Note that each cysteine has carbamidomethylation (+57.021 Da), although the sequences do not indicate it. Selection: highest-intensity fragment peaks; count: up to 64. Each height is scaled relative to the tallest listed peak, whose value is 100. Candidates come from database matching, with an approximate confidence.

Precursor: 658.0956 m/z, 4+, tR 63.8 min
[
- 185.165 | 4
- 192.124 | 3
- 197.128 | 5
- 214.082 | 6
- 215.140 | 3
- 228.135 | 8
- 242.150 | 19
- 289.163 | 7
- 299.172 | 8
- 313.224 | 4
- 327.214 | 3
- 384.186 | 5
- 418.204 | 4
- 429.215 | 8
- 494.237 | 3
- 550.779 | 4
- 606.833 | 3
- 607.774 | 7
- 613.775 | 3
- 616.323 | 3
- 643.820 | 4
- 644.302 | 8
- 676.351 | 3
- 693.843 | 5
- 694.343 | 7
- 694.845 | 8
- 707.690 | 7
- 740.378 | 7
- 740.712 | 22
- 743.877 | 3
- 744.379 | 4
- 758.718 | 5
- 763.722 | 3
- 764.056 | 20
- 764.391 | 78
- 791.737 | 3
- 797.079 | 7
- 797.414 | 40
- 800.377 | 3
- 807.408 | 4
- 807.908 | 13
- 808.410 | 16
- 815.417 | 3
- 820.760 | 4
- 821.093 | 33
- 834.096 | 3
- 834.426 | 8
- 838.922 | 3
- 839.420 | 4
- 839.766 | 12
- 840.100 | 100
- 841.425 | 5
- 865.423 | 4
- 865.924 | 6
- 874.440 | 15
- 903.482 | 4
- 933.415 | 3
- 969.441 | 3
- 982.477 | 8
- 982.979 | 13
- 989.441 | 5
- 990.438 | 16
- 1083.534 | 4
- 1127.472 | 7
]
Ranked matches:
* LGAVAVRPHDGAVTWLEGRPEEGGR, probability 90%
Modified residues: none | Calculated monoisotopic mass: 2628.3521 Da | Backbone bonds with an ion: 9 of 24 | Taxon: Chlamydomonas reinhardtii | Order taken from the database: G2-A3, A5-D10, G11-V13, T14-E17, G18-R19, P20-E21, G23-R25
Annotation: [(242.150, "b_3"), (644.302, "y_6"), (429.215, "y_8++"), (694.845, "y_12++ 13C2"), (694.343, "y_12++ 13C"), (289.163, "y_3"), (693.843, "y_12++"), (807.408, "y_15++"), (839.420, "y_24+++"), (418.204, "y_4"), (763.722, "y_21+++"), (969.441, "y_9-NH3")]

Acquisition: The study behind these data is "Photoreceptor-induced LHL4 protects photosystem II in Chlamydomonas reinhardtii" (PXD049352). Organism(s): Chlamydomonas reinhardtii. The protein sample was treated with trypsin for digestion. MS/MS acquired on Orbitrap Exploris 480.